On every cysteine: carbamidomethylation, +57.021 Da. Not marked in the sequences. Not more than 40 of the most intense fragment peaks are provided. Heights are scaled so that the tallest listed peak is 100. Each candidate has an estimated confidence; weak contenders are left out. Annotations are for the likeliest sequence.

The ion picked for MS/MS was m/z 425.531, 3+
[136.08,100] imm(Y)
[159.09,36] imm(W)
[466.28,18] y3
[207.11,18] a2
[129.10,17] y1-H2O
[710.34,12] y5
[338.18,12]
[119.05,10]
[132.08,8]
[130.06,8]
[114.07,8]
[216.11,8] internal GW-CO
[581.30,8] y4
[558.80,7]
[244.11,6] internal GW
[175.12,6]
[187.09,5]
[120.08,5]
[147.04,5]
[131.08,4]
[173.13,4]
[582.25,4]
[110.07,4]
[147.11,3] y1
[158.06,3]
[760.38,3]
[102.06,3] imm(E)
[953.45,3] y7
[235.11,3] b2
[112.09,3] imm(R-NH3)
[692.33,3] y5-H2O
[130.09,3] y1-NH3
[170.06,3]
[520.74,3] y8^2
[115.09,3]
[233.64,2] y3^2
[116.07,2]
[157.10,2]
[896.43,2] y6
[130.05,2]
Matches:
#1 YASGWEDYRK | almost certain, 99%
Share of listed intensity explained: 70% | Backbone bonds with an ion: 7 of 9 | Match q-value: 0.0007 | Protein match: Cd300 molecule-like family member E (Cd300le, F1M9Z5) | Organism: Rattus norvegicus | Measured neutral mass: 1273.571 Da | Residues whose order the peaks leave open: Y1-A2, Y8-R9

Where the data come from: Sample origin: Rattus norvegicus. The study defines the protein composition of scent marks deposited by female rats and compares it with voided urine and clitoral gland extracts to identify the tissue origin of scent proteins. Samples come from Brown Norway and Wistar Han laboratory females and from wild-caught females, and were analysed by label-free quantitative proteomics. Sample details: method: nanoLC-MS/MS, data-dependent acquisition, label-free. enzyme=trypsin.